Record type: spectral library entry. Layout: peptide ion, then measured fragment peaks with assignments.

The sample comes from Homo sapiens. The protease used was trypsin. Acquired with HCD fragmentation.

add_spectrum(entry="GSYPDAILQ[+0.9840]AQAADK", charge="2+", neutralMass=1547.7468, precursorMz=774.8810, peak_list=[(110.07, 78), (129.10, 97, "y1-H2O"), (136.08, 999, "imm(Y)"), (147.11, 120, "y1"), (173.09, 128), (175.12, 101), (185.16, 377), (201.12, 127), (213.09, 184, "internal-PD"), (213.16, 268), (245.11, 179, "y2-NH3"), (261.16, 84), (262.14, 94, "y2"), (284.12, 327, "internal-PDA"), (286.18, 78), (290.11, 128, "b3-H2O"), (296.20, 129), (314.21, 166), (367.23, 195), (369.21, 148), (385.24, 103), (397.21, 164, "internal-PDAI"), (404.21, 87, "y4"), (424.22, 87), (510.29, 77, "internal-PDAIL"), (532.27, 92, "y5"), (603.31, 192, "y6"), (621.32, 369, "y12²⁺"), (634.36, 263), (702.85, 106, "y13²⁺"), (732.35, 270, "y7"), (845.44, 644, "y8"), (935.45, 106), (958.52, 240, "y9"), (1029.56, 180, "y10"), (1050.47, 514), (1144.59, 212, "y11"), (1163.56, 165), (1241.64, 439, "y12"), (1335.64, 107)])
Probability correct: 0.99

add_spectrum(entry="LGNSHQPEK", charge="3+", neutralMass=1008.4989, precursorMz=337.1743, peak_list=[(101.07, 241, "imm(Q)"), (110.07, 702, "imm(H)"), (112.09, 134), (127.05, 327), (129.07, 154), (129.10, 860, "y1-H2O"), (130.09, 646, "y1-NH3"), (147.11, 724, "y1"), (155.05, 221), (158.09, 130), (172.07, 274, "internal-GN"), (175.12, 570), (196.14, 236), (197.13, 564), (225.10, 195, "internal-SH"), (227.10, 131, "internal-PE"), (258.15, 173, "y2-H2O"), (266.13, 244, "internal-HQ"), (276.16, 160, "y2"), (304.16, 231), (319.67, 246, "y5²⁺"), (328.18, 999), (351.14, 128), (353.15, 202), (363.18, 213, "y6²⁺"), (368.17, 153), (373.21, 723, "y3"), (396.16, 227, "internal-GNSH"), (413.19, 154), (415.19, 289), (420.20, 195, "y7²⁺"), (425.69, 125), (432.22, 375), (440.20, 296, "y8-NH3²⁺"), (448.72, 741, "y8²⁺"), (483.26, 206, "y4-H2O"), (484.24, 281, "y4-NH3"), (524.22, 399), (725.36, 176, "y6"), (750.31, 130)])
Probability correct: 0.99

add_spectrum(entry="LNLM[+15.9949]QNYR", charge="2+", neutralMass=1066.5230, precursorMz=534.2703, peak_list=[(74.06, 62), (84.05, 62, "imm(Q-NH3)"), (86.10, 999, "imm(L/I)"), (88.04, 65), (101.07, 60, "imm(Q)"), (102.06, 68), (110.07, 57), (120.08, 113), (129.10, 70), (136.08, 65, "imm(Y)"), (159.08, 78), (175.12, 100, "y1"), (183.11, 113), (200.14, 112, "a2"), (201.12, 939), (211.11, 85, "b2-NH3"), (228.13, 384, "b2"), (229.12, 303), (234.15, 78), (246.11, 53), (341.22, 58, "b3"), (415.23, 68), (420.70, 105, "y6²⁺"), (452.23, 59, "y3"), (493.76, 61), (501.59, 74), (501.92, 76), (525.24, 88), (525.74, 112), (579.26, 113), (580.28, 201, "y4"), (622.34, 77), (663.32, 79, "y5-CH4SO"), (697.40, 147), (727.32, 184, "y5"), (769.34, 107), (776.40, 122, "y6-CH4SO"), (840.38, 505), (954.45, 65, "y7"), (965.41, 112)])
Probability correct: 0.99